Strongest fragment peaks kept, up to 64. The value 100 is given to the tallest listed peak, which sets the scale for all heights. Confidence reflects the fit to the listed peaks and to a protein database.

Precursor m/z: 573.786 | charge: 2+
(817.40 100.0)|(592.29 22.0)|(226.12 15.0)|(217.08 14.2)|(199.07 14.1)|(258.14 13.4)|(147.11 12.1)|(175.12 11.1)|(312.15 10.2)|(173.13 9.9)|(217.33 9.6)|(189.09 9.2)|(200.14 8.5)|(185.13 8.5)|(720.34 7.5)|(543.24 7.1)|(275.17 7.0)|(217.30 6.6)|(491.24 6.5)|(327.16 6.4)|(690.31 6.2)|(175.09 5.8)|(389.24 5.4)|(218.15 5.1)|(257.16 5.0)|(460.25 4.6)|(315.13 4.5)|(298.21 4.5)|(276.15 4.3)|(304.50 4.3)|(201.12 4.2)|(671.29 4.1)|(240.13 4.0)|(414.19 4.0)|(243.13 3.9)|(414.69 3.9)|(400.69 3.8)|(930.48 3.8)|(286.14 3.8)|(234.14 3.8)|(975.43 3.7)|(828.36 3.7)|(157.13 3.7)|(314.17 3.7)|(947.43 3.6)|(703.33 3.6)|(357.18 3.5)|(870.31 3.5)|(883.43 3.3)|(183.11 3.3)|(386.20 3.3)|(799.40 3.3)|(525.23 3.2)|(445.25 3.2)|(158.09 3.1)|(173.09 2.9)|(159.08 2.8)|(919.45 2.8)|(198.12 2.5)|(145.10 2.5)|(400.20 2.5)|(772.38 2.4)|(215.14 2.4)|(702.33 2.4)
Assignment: DTIPQTSEQK (99%)
Formula: C47H79N13O20; Theoretical neutral mass: 1145.5564 Da; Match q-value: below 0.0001; From protein: Synergin gamma (SYNRG, Q9UMZ2); Protein's organism: Homo sapiens; Residues the ladder does not order: D1-T2, S7-E8
Annotation:
147.11  y1
189.09  a2
198.12  int. PQ-CO
199.07  b2-H2O
215.14  int. TI
217.08  b2
226.12  int. PQ
257.16  y2-H2O
258.14  y2-NH3
275.17  y2
312.15  b3-H2O
327.16  int. PQT
386.20  y3-H2O
400.20  y7-H2O++
400.69  y7-NH3++
491.24  y4
543.24  int. PQTSE
592.29  y5
671.29  int. PQTSEQ
702.33  y6-H2O
703.33  y6-NH3
720.34  y6
799.40  y7-H2O
817.40  y7
930.48  y8

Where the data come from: This one is from Homo sapiens. Sample conditions: material: cells; extract: streptavidin pull-down of biotinylated proteins. The proteins had been digested by trypsin. Instrument used: Q Exactive HF. Processing: isotope clusters collapsed and converted to charge 1; other peaks left as measured.